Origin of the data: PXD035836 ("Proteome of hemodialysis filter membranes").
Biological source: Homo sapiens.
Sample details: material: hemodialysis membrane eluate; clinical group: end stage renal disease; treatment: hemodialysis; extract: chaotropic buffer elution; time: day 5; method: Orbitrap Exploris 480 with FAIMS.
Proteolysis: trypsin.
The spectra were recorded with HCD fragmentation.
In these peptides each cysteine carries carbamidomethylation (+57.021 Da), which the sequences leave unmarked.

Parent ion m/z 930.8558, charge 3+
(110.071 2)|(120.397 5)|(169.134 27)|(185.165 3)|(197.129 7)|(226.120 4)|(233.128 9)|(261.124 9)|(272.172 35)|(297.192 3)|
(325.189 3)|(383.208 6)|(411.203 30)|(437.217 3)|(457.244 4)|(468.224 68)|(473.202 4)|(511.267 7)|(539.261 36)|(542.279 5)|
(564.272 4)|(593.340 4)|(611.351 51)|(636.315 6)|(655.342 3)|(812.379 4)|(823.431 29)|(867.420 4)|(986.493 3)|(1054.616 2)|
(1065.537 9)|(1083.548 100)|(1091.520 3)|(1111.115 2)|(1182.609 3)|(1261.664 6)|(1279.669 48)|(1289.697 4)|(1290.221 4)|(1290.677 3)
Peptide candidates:
* IVGAMVQIITYRDYLPLVLGPTAMR, 60%
Neutral mass: 2789.546 Da
What each peak is: y_10 (1054.616) | y_23^2+ (1289.697) | a_2 (185.165)